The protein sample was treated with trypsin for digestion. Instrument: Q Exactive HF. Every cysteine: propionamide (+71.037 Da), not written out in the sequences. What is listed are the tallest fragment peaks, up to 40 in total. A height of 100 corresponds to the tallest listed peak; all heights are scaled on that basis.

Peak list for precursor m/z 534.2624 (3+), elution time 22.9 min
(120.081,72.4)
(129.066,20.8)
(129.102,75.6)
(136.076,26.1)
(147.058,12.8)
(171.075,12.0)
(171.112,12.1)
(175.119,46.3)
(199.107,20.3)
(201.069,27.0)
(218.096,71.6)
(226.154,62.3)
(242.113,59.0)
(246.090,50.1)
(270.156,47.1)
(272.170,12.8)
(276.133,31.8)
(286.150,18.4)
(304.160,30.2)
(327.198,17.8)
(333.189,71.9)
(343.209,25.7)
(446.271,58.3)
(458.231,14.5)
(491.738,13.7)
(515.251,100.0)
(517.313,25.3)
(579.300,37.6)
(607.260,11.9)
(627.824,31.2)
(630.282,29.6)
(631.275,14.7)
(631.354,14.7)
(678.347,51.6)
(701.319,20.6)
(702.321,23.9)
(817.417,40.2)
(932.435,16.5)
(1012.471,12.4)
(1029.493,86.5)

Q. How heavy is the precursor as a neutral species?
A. 1599.765 Da, the result of (m/z minus 1.00728) times 3.

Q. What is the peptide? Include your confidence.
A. ACTPKPN(deam)GENAISAR
Estimated confidence: 98%

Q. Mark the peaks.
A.
515.251 → y10²⁺
1029.493 → y10
333.189 → y3
218.096 → a2
226.154 → internal PK
446.271 → y4
678.347 → y13²⁺
246.090 → b2
175.119 → y1
817.417 → y8
579.300 → y11²⁺
627.824 → y12²⁺
517.313 → y5
199.107 → internal TP
932.435 → y9
631.354 → y6
1012.471 → y10-NH3
171.112 → internal TP-CO

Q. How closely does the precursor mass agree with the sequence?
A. The computed m/z is 534.2631; the error is therefore -1.3 ppm.

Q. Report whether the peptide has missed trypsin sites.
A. No, none.

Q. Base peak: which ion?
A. Identity of m/z 515.251: y10²⁺ - the last 10 residues (PNGENAISAR), charge 2+.